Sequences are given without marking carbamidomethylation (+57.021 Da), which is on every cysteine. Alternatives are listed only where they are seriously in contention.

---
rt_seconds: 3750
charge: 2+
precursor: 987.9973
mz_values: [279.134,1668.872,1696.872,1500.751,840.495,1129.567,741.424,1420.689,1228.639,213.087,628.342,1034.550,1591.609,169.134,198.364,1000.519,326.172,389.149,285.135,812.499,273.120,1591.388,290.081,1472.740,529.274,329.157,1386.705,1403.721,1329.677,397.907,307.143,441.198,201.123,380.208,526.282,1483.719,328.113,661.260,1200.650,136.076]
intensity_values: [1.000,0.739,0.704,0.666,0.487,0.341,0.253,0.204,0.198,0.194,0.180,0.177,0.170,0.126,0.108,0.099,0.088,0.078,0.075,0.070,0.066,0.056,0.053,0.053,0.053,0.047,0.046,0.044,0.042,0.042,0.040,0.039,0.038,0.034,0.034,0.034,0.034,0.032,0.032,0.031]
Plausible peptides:
#1 RGDTVVLVCEVTGNPVPY (confident)
Precursor error: -4.1 ppm
Share of listed intensity explained: 77%
Cleavages seen: 12 of 17
Termini: one end was not made by the enzyme
Stretches of unproven order: R1-D3, T4-V5, P15-V16, P17-Y18
Marked peaks:
  136.08 Y immonium
  201.12 internal-TV
  273.12 internal-TGN
  279.13 y2
  290.08 internal-CE
  329.16 b3
  389.15 internal-VCE
  529.27 b5
  628.34 b6
  741.42 b7
  812.50 a8
  840.50 b8
  1000.52 b9
  1129.57 b10
  1228.64 b11
  1329.68 b12
  1386.71 b13
  1483.72 b14-NH3
  1500.75 b14
  1668.87 a16
  1696.87 b16

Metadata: The sample was prepared from Schistosoma mansoni. The peptides result from digestion with trypsin.